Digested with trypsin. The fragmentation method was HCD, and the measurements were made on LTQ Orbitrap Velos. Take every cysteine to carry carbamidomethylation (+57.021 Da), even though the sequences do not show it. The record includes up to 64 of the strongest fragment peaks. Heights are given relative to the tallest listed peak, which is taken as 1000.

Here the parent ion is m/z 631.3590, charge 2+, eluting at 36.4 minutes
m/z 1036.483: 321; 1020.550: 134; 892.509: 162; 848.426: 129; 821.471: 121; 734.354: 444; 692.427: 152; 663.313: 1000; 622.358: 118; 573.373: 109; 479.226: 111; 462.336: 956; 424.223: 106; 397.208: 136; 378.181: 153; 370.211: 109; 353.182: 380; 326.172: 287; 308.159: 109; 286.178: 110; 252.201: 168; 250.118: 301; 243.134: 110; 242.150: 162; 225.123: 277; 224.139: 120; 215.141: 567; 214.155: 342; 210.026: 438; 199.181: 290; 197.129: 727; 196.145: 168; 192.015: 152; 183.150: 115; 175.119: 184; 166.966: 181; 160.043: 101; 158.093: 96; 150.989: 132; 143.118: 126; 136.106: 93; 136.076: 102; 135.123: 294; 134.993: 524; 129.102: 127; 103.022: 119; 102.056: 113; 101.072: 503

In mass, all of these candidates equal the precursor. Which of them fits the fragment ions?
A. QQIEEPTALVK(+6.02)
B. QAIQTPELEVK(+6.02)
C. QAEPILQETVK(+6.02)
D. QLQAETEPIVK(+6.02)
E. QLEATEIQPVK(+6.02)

QLQAETEPIVK(+6.02), candidate D. b and y ions matched: 3 for A, 2 for B, 1 for C, 7 for D and 3 for E.

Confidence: 0.99
Annotated peaks: 252.201 (y2); 462.336 (y4); 692.427 (y6); 821.471 (y7); 892.509 (y8); 242.150 (b2); 370.211 (b3); 135.123 (y1-H2O); 136.106 (y1-NH3); 573.373 (y5-H2O); 224.139 (b2-H2O); 225.123 (b2-NH3); 353.182 (b3-NH3); 424.223 (b4-NH3); 101.072 (a1); 214.155 (a2); 622.358 (prec-H2O 2+); 102.056 (imm E)